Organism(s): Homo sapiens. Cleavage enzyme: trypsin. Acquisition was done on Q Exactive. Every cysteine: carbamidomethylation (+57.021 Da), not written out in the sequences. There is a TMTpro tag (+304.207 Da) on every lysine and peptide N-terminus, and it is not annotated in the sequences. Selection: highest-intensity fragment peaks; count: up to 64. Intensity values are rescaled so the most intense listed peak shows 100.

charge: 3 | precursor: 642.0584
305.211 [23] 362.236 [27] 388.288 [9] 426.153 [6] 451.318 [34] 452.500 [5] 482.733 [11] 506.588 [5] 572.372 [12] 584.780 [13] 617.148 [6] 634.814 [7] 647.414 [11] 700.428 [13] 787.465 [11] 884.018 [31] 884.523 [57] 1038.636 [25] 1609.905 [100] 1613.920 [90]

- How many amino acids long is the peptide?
  12 amino acid residues.

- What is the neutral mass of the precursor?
  With 1.00728 as the proton mass, (m/z − 1.00728) × 3 = 1923.153 Da.

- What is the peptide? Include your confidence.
  GPLQSVQVFGRK
Certainty: near certain
Other candidates: n/a

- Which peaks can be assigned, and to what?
  y1	451.318
y6	1038.636
b1	362.236
b3	572.372
b4	700.428
b5	787.465
y3-NH3	647.414
cleaved tag	305.211

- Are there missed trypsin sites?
  Cleavage did not occur after R11; the total is 1.